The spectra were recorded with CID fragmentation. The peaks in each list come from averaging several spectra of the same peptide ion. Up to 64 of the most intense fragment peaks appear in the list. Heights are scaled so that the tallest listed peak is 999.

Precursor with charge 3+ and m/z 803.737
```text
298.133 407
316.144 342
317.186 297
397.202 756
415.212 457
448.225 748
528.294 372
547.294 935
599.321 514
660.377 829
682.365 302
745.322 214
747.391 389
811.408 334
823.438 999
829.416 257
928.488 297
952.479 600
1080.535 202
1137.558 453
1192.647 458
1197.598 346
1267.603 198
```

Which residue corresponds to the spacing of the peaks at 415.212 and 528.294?
Spacing 113.082 -> leucine or isoleucine (L/I), residue mass 113.084.

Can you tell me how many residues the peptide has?
The peptide is 22 residues long.

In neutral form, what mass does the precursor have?
Evaluating 3 × (m/z − 1.00728) gives 2408.189 Da.

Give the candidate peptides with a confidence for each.
DLSVIATEVSQEGQEYLVMAAR
Estimated confidence: 99%
Not ruled out: none found

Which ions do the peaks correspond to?
298.13 is b3-H2O, 316.14 is b3, 317.19 is y3, 397.20 is b4-H2O, 415.21 is b4, 448.23 is y4, 528.29 is b5, 547.29 is y5, 660.38 is y6, 682.37 is b7-H2O, 811.41 is b8-H2O, 823.44 is y7, 829.42 is b8, 928.49 is b9, 952.48 is y8, 1080.54 is y9, 1137.56 is y10

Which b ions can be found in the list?
b3, b4, b5, b8 and b9.